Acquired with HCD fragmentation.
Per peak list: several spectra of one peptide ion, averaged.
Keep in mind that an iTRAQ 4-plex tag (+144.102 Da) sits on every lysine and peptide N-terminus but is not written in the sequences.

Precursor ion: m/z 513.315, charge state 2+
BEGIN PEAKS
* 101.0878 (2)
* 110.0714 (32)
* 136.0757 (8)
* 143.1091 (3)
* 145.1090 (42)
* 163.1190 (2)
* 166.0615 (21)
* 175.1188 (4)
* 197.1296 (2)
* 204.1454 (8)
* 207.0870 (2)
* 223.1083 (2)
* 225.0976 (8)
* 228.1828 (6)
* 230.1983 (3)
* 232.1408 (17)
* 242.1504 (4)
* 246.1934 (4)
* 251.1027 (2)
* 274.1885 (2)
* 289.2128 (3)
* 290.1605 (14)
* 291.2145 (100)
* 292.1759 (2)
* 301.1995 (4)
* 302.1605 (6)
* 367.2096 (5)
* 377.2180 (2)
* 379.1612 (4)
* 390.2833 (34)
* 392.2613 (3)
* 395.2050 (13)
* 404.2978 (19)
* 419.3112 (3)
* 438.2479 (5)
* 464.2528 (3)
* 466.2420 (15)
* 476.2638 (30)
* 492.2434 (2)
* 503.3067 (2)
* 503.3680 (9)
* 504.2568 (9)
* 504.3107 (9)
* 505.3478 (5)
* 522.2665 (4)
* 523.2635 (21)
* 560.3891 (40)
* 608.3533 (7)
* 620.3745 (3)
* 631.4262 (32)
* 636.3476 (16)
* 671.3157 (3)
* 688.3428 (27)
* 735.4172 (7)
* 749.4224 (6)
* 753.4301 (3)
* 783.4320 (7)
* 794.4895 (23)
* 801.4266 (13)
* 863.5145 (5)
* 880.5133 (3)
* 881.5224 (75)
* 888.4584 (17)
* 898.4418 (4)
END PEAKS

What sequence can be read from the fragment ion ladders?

Precursor: m/z 513.315; charge: 2+; neutral mass: 1024.615 Da.

y ions in order from the C-terminus, measured from water plus a proton (19.018):
y1 291.2145: +272.1967 = K(+144.10)
y2 390.2833: +99.0688 = V
y3 503.3680: +113.0847 = L/I
y4 560.3891: +57.0211 = G
y5 631.4262: +71.0371 = A
y6 794.4895: +163.0633 = Y
From the last y ion to the intact peptide (MH+): 231.13 = S with the terminal +144.10

For the b series, read from the N-terminus and start from a proton (1.007):
b1 232.1408: +231.1335 = S with the terminal +144.10
b2 395.2050: +163.0642 = Y
b3 466.2420: +71.0370 = A
b4 523.2635: +57.0215 = G
b5 636.3476: +113.0841 = L/I
b6 735.4172: +99.0696 = V
Beyond the last b ion, up to the whole peptide (MH+, less water): 272.19 = K(+144.10)

Assigned peptide SYAGLVK, theoretical mass 1024.616 Da. The mass differences alone cannot distinguish L from I.

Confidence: 0.99
Peak identities: y1 291.2145 | tag ion 145.1090 | y4 560.3891 | y2 390.2833 | y5 631.4262 | y6 794.4895 | b4 523.2635 | b1 232.1408 | b5 636.3476 | b3 466.2420 | b2 395.2050 | y3 503.3680 | parent-18(2+) 504.3107 | a1 204.1454 | imm. Y 136.0757 | b6 735.4172 | a5 608.3533 | a3 438.2479 | a2 367.2096 | int(AGL) 242.1504 | y1-17 274.1885